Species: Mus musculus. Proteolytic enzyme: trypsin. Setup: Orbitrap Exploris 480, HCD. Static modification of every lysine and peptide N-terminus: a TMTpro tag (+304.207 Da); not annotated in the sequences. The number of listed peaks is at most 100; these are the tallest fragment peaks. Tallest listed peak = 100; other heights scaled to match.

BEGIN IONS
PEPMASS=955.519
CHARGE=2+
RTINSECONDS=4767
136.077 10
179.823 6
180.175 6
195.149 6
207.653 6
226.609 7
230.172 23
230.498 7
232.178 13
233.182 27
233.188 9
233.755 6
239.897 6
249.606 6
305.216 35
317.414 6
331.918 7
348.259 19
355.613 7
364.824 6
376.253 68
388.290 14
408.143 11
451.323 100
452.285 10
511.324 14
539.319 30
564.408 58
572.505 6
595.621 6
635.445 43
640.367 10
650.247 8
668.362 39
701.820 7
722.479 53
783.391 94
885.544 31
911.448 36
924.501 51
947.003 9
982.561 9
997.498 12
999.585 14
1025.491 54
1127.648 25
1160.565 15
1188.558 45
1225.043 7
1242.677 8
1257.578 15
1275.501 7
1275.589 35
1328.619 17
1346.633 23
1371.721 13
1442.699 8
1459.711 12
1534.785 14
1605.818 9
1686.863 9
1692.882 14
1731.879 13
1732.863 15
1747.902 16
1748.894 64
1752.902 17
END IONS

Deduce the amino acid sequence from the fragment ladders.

The uncharged mass of the precursor at m/z 955.519 (2+) is 1909.023 Da.

y series read C-terminus first; origin at water plus a proton (19.018):
y1 451.323: +432.305 = K(+304.21)
y2 564.408: +113.085 = L/I
y3 635.445: +71.037 = A
y4 722.479: +87.034 = S
y5 885.544: +163.065 = Y
y6 999.585: +114.041 = N
y7 1127.648: +128.063 = Q
y8 1242.677: +115.029 = D
y9 1371.721: +129.044 = E
y10 1534.785: +163.064 = Y
Subtracting the last y ion from MH+: 375.25 = A with the terminal +304.21

Start at 1.007 (a proton) and follow the b series from the N-terminus:
b1 376.253: +375.246 = A with the terminal +304.21
b2 539.319: +163.066 = Y
b3 668.362: +129.043 = E
b4 783.391: +115.029 = D
b5 911.448: +128.057 = Q
b6 1025.491: +114.043 = N
b7 1188.558: +163.067 = Y
b8 1275.589: +87.031 = S
b9 1346.633: +71.044 = A
b10 1459.711: +113.078 = L/I
How far from the last b ion to MH+ minus water? 432.31 = K(+304.21)

Match = AYEDQNYSALK, mass (calc.) = 1909.008 Da. Telling L from I takes more than these masses.

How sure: near certain, 99%
Ion assignments:
136.08	Imm-Y
305.22	cleaved tag
348.26	a1
376.25	b1
408.14	int(YED)
451.32	y1
511.32	a2
539.32	b2
564.41	y2
635.45	y3
640.37	a3
668.36	b3
722.48	y4
783.39	b4
885.54	y5
911.45	b5
947.00	parent-NH3^2
982.56	y6-NH3
997.50	a6
999.59	y6
1025.49	b6
1127.65	y7
1160.57	a7
1188.56	b7
1242.68	y8
1257.58	b8-H2O
1275.59	b8
1328.62	b9-H2O
1346.63	b9
1371.72	y9
1442.70	b10-NH3
1459.71	b10
1534.79	y10